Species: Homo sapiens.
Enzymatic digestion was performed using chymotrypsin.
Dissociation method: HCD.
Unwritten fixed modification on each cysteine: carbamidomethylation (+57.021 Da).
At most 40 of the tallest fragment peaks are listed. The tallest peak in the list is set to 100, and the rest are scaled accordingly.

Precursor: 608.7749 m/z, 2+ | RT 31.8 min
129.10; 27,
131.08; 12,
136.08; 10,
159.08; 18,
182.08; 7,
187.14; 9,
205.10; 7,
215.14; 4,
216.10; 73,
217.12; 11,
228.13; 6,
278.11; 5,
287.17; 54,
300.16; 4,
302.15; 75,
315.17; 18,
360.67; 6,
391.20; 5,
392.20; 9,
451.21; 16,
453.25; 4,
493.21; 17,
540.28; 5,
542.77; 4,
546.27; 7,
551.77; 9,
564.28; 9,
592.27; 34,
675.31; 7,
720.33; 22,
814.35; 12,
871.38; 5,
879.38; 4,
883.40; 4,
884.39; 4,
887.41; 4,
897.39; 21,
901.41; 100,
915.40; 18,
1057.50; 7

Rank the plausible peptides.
{"TLTHSCNTPW": "99%"}

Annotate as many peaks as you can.
187.14,a2
205.10,y1
215.14,b2
302.15,y2
453.25,b4
540.28,b5
814.35,b7
887.41,a8
897.39,b8-H2O
915.40,b8
Apparently also in the isolation window: SAGVPEEHVQY (2+, m/z 608.29): b2 159.08, y1 182.08, b3 216.10, b4 315.17, y4 546.27, y5 675.31, y7 901.41, y9 1057.50